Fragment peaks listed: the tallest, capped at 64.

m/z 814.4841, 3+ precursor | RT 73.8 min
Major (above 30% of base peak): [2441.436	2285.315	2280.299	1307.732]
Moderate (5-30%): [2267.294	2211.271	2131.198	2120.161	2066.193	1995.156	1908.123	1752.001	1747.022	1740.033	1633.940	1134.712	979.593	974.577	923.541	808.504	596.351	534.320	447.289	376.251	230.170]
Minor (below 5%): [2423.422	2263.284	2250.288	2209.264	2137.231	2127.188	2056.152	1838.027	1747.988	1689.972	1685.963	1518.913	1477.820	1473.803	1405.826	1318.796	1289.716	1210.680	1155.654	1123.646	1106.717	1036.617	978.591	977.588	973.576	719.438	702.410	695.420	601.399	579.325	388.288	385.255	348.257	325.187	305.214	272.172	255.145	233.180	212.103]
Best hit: (tmtpro)-AASPAK(tmtpro)PSSLDLVPNLPR (99%)
Mods: a TMTpro tag on the N-terminus and a TMTpro tag on K6
Calculated monoisotopic mass: 2440.4299 Da
Explained intensity: 62%
Bonds covered: 14 of 17
Precursor neutral mass: 2440.430 Da
Annotation:
ion	m/z
int(PN)	212.103
y2-NH3	255.145
y2	272.172
intact tag	305.214
int(PNL)	325.187
a1	348.257
b1	376.251
y3	385.255
b2	447.289
b3	534.320
y5-NH3	579.325
y5	596.351
int(PAK(tmtpro))	601.399
y6	695.420
b5	702.410
y7	808.504
y9	1036.617
a6	1106.717
y10	1123.646
b6	1134.712
y11	1210.680
y12-H2O	1289.716
y12	1307.732
b8	1318.796
b9	1405.826
b10	1518.913
b11	1633.940
y13	1740.033
b12	1747.022
y15	1908.123
y16	1995.156
y17	2066.193
b17-NH3	2250.288
prec	2441.436

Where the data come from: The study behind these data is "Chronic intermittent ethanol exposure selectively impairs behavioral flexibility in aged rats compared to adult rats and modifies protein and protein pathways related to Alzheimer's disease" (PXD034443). The material is from Rattus norvegicus. Recorded for this sample: material: hippocampus; time: young adult (8 weeks old at start); tmt mix: ethanol gavage and water gavage rats; fraction: 12. The proteins were cleaved with trypsin. Instrument used: Q Exactive HF.